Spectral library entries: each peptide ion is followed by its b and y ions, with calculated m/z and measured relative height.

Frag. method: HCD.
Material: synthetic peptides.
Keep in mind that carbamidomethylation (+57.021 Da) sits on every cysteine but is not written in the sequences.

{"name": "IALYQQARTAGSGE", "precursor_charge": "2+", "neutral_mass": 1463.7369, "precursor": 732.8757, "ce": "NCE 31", "mz_array": [185.128, 298.213, 461.276, 502.741, 521.220, 584.273, 589.334, 640.815, 676.334, 677.321, 717.393, 748.358, 788.430, 876.417, 944.531, 1004.476, 1045.579, 1167.539, 1280.623, 1351.660], "intensity_array": [100.0, 70.0, 9.0, 7.0, 12.0, 9.0, 5.0, 8.0, 3.0, 29.0, 3.0, 45.0, 3.0, 58.0, 13.0, 66.0, 4.0, 57.0, 21.0, 10.0], "assignment": ["b2+", "b3+", "b4+", "y10++", "y6+", "y11++", "b5+", "y12++", "y13++", "y7+", "b6+", "y8+", "b7+", "y9+", "b8+", "y10+", "b9+", "y11+", "y12+", "y13+"]}

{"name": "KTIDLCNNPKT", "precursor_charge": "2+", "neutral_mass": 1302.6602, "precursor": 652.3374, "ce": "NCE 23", "mz_array": [120.066, 230.150, 248.160, 343.234, 345.213, 366.191, 458.261, 459.256, 480.234, 528.761, 571.345, 573.299, 588.290, 592.808, 731.376, 733.330, 845.419, 846.414, 959.461, 961.441, 1056.514, 1074.525, 1175.573], "intensity_array": [9.4, 40.6, 15.6, 28.1, 87.5, 3.1, 75.0, 15.6, 34.4, 15.6, 37.5, 15.6, 12.5, 100.0, 15.6, 46.9, 15.6, 75.0, 100.0, 59.4, 9.4, 71.9, 90.6], "assignment": ["y1+", "b2+", "y2+", "b3+", "y3+", "b6++", "b4+", "y4+", "b8++", "b9++", "b5+", "y5+", "y10++", "b10++", "b6+", "y6+", "b7+", "y7+", "b8+", "y8+", "b9+", "y9+", "y10+"]}

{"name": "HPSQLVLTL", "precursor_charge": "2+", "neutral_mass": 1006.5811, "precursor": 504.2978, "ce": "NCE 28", "mz_array": [132.102, 233.150, 235.119, 282.150, 331.685, 346.234, 388.227, 438.751, 450.210, 563.294, 662.362, 775.446, 876.494], "intensity_array": [28.0, 93.0, 25.0, 8.0, 24.0, 8.0, 8.0, 23.0, 8.0, 41.0, 100.0, 93.0, 18.0], "assignment": ["y1+", "y2+", "b2+", "b5++", "b6++", "y3+", "b7++", "b8++", "b4+", "b5+", "b6+", "b7+", "b8+"]}

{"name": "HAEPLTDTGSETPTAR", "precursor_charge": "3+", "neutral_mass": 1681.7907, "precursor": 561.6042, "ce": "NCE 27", "mz_array": [175.119, 209.103, 222.632, 246.156, 273.156, 274.645, 325.169, 337.677, 338.146, 347.204, 381.193, 382.682, 409.704, 433.206, 435.199, 444.257, 460.228, 461.717, 505.233, 545.304, 548.283, 569.754, 620.278, 649.330, 673.333, 674.347, 761.379, 764.357, 818.400, 865.405, 919.448, 922.427, 1009.458, 1034.475, 1135.523, 1138.501, 1239.549], "intensity_array": [4.0, 13.0, 20.0, 2.0, 9.0, 9.0, 14.0, 2.0, 26.0, 5.0, 2.0, 5.0, 1.0, 15.0, 16.0, 100.0, 5.0, 4.0, 5.0, 75.0, 57.0, 2.0, 6.0, 22.0, 1.0, 35.0, 35.0, 47.0, 50.0, 11.0, 9.0, 13.0, 5.0, 6.0, 2.0, 4.0, 1.0], "assignment": ["y1+", "b2+", "y4++", "y2+", "y5++", "b5++", "b6++", "y6++", "b3+", "y3+", "y7++", "b7++", "y8++", "b8++", "b4+", "y4+", "y9++", "b9++", "b10++", "y5+", "b5+", "b11++", "b12++", "b6+", "y13++", "y6+", "y7+", "b7+", "y8+", "b8+", "y9+", "b9+", "b10+", "y10+", "y11+", "b11+", "b12+"]}

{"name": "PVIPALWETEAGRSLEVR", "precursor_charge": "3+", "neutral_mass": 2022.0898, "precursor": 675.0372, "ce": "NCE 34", "mz_array": [175.119, 197.128, 274.187, 310.213, 444.257, 559.302, 603.346, 623.823, 716.863, 773.405, 808.923, 857.450, 887.506, 913.992, 963.526], "intensity_array": [6.0, 54.0, 15.0, 8.0, 2.0, 4.0, 1.0, 3.0, 8.0, 7.0, 8.0, 100.0, 1.0, 18.0, 5.0], "assignment": ["y1+", "b2+", "y2+", "b3+", "y8++", "y10++", "y5+", "y11++", "y12++", "y13++", "y14++", "y15++", "y8+", "y16++", "y17++"]}